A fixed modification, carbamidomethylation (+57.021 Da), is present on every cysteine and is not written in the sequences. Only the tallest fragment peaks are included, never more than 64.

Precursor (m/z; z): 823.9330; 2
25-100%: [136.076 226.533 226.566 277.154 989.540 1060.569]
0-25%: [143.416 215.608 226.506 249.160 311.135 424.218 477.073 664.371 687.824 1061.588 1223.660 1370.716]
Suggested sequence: LYFYAPDIVVYQR
Certainty: 0.90
PTMs: none | Chemical formula: C81H115N17O20 | Monoisotopic mass: 1645.8504 Da | Share of listed intensity explained: 58% | Backbone bonds with an ion: 5 of 12 | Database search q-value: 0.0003 | Source protein: Peptide/nickel transport system substrate-binding protein (SAMN02745226_01429, A0A1M7T0D4) | Species: Fervidobacterium gondwanense | Measured neutral mass: 1645.851 Da
What each peak is: [(136.076, "Y immonium"), (249.160, "a2"), (277.154, "b2"), (311.135, "int. YF"), (424.218, "b3"), (664.371, "y5"), (989.540, "y8"), (1060.569, "y9"), (1223.660, "y10"), (1370.716, "y11")]

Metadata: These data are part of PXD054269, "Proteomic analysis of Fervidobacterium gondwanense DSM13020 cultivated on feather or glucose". The sample originates from Fervidobacterium gondwanense DSM 13020. Proteins extracted by bead-beating, short SDS-PAGE migration, single band excised, cysteine alkylation, trypsin digestion; peptides analysed on Orbitrap Exploris 480 in data-dependent mode; spectral counting quantification. Digestion: trypsin. Data were collected on Orbitrap Exploris 480.